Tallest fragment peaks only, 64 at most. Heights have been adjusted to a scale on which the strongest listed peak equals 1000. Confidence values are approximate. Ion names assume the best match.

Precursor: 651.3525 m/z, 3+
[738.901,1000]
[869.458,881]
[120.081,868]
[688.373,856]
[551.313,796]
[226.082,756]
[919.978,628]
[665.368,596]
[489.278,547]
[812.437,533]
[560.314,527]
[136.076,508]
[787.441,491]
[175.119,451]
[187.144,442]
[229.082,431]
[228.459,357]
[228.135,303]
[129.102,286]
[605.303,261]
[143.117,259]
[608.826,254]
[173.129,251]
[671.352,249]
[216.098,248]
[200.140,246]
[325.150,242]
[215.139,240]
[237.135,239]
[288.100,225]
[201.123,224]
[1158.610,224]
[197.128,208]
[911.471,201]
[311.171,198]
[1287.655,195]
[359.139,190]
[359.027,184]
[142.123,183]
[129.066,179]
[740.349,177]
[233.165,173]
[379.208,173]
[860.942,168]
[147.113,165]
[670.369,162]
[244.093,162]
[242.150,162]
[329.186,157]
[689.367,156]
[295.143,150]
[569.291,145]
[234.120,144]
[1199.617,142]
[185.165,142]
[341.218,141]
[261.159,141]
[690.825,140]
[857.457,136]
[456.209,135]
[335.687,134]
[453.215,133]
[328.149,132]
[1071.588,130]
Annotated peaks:
imm F 120.081
y1 175.119
a2 187.144
b2-18 197.128
int. NI-28 200.140
b2 215.139
int. TN 216.098
int. NI 228.135
int. FI-28 233.165
int. FI 261.159
int. FF 295.143
b3-18 311.171
b3 329.186
int. NIL 341.218
y3 379.208
y9(2+) 551.313
y5 605.303
y10(2+) 608.826
y11(2+) 665.368
y12(2+) 738.901
y13(2+) 812.437
y7-17 857.457
y14(2+) 869.458
y15-17(2+) 911.471
y15(2+) 919.978
y10-17 1199.617
Potential peptides:
#1 ITNFFIDNILRPEFGR - 0.99
Calculated monoisotopic mass: 1951.0316 Da; Precursor mass error: +2.1 ppm; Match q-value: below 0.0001; Protein match: Homeobox protein engrailed-2 (EN2, P19622); Protein positions: 66-81; Precursor neutral mass: 1951.036 Da; Order taken from the database: N8-R11, P12-E13, F14-G15

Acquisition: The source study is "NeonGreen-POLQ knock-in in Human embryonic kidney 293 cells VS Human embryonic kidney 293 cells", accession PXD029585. The analysed material came from Homo sapiens. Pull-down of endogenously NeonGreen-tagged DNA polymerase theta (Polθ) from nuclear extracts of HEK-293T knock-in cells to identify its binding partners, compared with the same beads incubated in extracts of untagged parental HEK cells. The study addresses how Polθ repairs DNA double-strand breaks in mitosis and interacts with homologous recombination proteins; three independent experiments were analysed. Experimental condition: strain: HEK-293T; material: nuclear extract; extract: mNeonGreen-Trap immunoprecipitation. Protein digestion was performed with trypsin. Instrument: Orbitrap Exploris 480 (fragmentation by HCD).